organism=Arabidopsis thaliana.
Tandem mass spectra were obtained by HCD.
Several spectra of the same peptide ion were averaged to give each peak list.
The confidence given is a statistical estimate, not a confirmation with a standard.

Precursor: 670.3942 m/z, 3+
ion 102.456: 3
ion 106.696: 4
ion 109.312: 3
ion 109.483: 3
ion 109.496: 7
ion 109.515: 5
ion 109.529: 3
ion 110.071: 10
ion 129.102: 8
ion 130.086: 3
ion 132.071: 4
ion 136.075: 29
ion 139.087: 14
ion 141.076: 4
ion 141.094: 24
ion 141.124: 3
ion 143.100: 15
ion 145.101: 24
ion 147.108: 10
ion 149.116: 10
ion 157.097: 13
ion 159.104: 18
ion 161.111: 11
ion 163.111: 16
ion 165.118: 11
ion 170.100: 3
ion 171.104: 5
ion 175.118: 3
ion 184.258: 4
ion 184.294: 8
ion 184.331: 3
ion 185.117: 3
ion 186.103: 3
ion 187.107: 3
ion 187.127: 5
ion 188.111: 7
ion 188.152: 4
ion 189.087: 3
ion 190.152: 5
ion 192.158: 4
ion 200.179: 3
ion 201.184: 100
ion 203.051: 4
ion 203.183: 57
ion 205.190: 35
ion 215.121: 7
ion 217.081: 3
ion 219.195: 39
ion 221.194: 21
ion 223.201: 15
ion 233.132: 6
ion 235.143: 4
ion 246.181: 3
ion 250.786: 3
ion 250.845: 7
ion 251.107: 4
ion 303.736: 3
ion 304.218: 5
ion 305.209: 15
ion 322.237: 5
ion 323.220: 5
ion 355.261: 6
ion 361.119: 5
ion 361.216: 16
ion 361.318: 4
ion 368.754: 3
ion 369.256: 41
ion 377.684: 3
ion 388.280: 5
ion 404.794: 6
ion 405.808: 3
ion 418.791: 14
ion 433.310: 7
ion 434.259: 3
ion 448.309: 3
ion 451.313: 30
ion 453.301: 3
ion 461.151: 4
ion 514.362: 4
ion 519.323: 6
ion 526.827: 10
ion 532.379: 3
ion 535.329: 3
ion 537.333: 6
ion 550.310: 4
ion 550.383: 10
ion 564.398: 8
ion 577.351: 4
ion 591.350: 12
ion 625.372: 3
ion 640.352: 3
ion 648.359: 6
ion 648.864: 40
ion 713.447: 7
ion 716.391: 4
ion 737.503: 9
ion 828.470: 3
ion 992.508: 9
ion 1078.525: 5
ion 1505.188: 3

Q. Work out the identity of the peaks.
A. 451.313 = y(1) +K[iTRAQ8plex], 550.383 = y(2) +V, 713.447 = y(3) +Y, 828.470 = y(4) +D, 737.503 = b(1) +[iTRAQ8plex]-K[iTRAQ8plex], 369.256 = b(1)^2, 418.791 = b(2)^2 +V, 526.827 = b(4)^2 +SE, 591.350 = b(5)^2 +E, 648.864 = b(6)^2 +D, 433.310 = y(1)-18, 532.379 = y(2)-18, 453.301 = b(3)-18^2, 640.352 = b(6)-17^2, 461.151 = internal SEED, 136.075 = imm Y, 305.209 = cleaved tag

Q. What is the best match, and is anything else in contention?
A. [iTRAQ8plex]-K[iTRAQ8plex]VSEEDYVK[iTRAQ8plex]
Confidence in the match: 0.99

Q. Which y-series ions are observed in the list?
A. y1, y2, y3 and y4.